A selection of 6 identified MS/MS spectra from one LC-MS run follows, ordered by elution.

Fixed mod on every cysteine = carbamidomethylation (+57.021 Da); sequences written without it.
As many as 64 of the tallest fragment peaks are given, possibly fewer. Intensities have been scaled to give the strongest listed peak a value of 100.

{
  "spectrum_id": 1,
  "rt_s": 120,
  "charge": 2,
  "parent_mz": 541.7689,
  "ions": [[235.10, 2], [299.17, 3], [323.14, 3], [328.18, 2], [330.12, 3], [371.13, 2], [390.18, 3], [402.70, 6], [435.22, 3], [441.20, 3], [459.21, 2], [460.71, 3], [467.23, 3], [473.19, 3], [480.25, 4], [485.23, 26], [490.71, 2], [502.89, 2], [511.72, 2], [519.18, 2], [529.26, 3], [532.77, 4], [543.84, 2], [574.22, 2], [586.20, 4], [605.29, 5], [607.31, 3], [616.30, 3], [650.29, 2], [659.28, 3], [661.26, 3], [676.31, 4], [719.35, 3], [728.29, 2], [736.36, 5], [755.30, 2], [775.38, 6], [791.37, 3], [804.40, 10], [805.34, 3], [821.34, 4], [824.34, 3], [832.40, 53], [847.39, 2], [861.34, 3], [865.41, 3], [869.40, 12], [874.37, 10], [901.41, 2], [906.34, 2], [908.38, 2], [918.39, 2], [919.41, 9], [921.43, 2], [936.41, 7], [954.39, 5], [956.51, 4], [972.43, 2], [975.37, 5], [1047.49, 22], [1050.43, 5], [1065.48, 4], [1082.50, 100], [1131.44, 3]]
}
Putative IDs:
  LHGVAEEEAK | 0.99
Molecular formula: C46H75N13O17 | Explained intensity: 26% | Cleavages seen: 7 of 9 | Stretches of unproven order: A5-E6, A9-K10
Interpreted peaks: y(6) (676.31), y(7) (775.38), y(8) (832.40), y(9)^2+ (485.23), b(6) (607.31), b(7) (736.36), b(8) (865.41), y(4)-17 (459.21), y(6)-17 (659.28), b(8)-18 (847.39), precursor-18^2+ (532.77)

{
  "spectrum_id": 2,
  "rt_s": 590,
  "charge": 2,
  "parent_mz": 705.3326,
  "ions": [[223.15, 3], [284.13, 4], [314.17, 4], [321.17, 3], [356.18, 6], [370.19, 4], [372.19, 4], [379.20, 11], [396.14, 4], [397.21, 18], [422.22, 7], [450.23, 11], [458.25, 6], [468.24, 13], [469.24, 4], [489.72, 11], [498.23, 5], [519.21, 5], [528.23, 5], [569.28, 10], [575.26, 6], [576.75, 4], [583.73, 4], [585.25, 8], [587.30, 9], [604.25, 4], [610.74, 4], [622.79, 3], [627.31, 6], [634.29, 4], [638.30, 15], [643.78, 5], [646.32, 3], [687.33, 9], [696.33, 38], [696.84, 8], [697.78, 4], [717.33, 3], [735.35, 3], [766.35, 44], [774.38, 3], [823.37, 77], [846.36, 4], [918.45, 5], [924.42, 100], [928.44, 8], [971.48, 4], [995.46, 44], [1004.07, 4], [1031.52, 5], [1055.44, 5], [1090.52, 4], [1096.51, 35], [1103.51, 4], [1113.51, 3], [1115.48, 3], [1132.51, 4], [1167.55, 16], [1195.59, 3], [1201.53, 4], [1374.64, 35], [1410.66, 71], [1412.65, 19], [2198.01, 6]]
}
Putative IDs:
  ELATATGGASETSSK | 0.99
Molecular formula: C56H96N16O26 | Explained intensity: 54% | Cleavages seen: 7 of 14 | Stretches of unproven order: E1-A3, G8-E11, S13-K15
Interpreted peaks: y(3) (321.17), y(4) (422.22), y(8) (766.35), y(9) (823.37), y(10) (924.42), y(11) (995.46), y(11)^2+ (498.23), y(12) (1096.51), b(3) (314.17), b(6) (587.30), y(11)-17^2+ (489.72), y(13)-18^2+ (575.26), b(4)-18 (397.21), b(5)-18 (468.24), b(6)-18 (569.28), precursor-18^2+ (696.33)

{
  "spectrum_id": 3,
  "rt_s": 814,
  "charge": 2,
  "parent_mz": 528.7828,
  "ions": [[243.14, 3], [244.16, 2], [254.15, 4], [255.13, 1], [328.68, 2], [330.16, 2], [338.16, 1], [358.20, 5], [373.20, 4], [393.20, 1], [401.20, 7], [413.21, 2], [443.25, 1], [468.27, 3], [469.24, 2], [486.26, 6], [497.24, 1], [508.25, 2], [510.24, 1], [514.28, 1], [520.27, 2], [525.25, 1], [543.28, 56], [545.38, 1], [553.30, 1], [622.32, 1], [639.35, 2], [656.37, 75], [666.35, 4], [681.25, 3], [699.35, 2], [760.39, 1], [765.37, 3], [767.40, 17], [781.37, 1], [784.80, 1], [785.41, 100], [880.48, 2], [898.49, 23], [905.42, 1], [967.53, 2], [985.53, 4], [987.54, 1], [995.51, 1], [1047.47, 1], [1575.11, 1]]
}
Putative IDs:
  ASIELGQNPK | 0.99
Molecular formula: C45H77N13O16 | Explained intensity: 89% | Cleavages seen: 8 of 9 | Stretches of unproven order: P9-K10
Interpreted peaks: y(2) (244.16), y(3) (358.20), y(4) (486.26), y(5) (543.28), y(6) (656.37), y(6)^2+ (328.68), y(7) (785.41), y(7)^2+ (393.20), y(8) (898.49), y(9) (985.53), b(4) (401.20), b(5) (514.28), b(7) (699.35), y(4)-17 (469.24), y(6)-17 (639.35), y(7)-18 (767.40), y(8)-18 (880.48), y(9)-18 (967.53), b(3)-18 (254.15), b(6)-18 (553.30), a(4) (373.20), precursor-17^2+ (520.27), internal-SIE (330.16), internal-LGQN (413.21)

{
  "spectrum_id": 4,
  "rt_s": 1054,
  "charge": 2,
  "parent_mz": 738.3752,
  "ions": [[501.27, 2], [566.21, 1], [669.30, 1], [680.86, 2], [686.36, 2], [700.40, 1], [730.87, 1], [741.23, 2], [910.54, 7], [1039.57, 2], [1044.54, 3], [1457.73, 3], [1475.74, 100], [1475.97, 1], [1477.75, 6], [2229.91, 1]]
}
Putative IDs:
  DSSFEPLAKPTQR | 0.90
Molecular formula: C64H102N18O22 | Explained intensity: 86% | Cleavages seen: 5 of 12 | Stretches of unproven order: S2-F4, P6-L7, A8-K9, P10-R13
Interpreted peaks: y(4) (501.27), y(6) (700.40), y(8) (910.54), y(9) (1039.57), y(12)^2+ (680.86), b(5) (566.21), precursor (1475.74)

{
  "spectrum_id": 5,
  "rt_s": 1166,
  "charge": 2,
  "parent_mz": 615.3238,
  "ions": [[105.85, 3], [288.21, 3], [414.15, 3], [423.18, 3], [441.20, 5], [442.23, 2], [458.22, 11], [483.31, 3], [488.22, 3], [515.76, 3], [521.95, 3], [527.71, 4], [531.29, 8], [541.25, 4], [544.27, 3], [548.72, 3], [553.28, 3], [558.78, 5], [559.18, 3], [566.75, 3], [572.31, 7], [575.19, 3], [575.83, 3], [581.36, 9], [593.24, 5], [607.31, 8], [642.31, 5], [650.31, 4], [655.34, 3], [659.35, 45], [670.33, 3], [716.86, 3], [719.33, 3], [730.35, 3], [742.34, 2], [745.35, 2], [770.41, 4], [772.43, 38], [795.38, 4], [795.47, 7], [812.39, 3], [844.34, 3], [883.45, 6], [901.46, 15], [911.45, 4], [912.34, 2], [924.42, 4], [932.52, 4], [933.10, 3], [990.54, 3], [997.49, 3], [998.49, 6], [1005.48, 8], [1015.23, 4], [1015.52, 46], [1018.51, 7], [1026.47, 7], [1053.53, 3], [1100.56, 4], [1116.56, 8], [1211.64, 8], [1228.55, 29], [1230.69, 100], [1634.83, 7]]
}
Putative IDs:
  ITNEIQNELR | 0.99
Molecular formula: C51H88N16O19 | Explained intensity: 39% | Cleavages seen: 6 of 9 | Stretches of unproven order: N7-R10
Interpreted peaks: y(4) (531.29), y(5) (659.35), y(6) (772.43), y(7) (901.46), y(8) (1015.52), y(9) (1116.56), y(9)^2+ (558.78), b(4) (458.22), y(5)-17 (642.31), y(7)-18 (883.45), y(7)-18^2+ (442.23), y(8)-17 (998.49), b(4)-17 (441.20), b(7)-18 (795.38)

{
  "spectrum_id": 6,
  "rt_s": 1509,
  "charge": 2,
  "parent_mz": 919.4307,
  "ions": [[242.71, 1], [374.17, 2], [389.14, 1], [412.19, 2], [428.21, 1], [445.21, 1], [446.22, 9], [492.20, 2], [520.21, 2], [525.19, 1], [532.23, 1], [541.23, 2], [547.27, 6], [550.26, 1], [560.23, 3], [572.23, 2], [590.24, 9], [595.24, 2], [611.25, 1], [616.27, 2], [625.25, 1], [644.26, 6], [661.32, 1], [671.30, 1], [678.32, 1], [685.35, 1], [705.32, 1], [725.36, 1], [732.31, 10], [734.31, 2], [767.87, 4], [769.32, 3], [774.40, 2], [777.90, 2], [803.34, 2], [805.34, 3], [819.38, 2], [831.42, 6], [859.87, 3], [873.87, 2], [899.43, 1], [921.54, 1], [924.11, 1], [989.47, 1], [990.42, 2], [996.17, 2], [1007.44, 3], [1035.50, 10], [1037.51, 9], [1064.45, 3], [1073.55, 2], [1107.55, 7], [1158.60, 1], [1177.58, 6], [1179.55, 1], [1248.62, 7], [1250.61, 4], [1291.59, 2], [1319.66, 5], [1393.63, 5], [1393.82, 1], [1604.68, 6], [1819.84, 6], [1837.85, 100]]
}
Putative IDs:
  TDSSQAAAAGFGNLTPDSK | 0.99
Molecular formula: C76H120N22O31 | Explained intensity: 67% | Cleavages seen: 10 of 18 | Stretches of unproven order: T1-S3, S4-Q5, G10-F11, N13-L14, P16-K19
Interpreted peaks: y(4) (446.22), y(5) (547.27), y(7) (774.40), y(8) (831.42), y(10) (1035.50), y(12) (1177.58), y(13) (1248.62), y(14) (1319.66), y(16)^2+ (767.87), b(6) (590.24), b(8) (732.31), b(9) (803.34), b(11) (1007.44), b(12) (1064.45), b(14) (1291.59), y(4)-18 (428.21), b(6)-18 (572.23), b(7)-17 (644.26), b(11)-17 (990.42), precursor (1837.85), internal-SSQA (374.17)

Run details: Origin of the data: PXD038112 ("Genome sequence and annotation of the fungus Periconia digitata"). This sample is of Periconia digitata origin. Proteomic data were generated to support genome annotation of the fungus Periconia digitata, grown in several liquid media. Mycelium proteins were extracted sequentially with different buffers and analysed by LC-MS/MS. Experimental condition: strain: Y3 (CNCM I-4278); material: mycelium. The digesting enzyme was trypsin. Mass spectrometer: timsTOF Pro.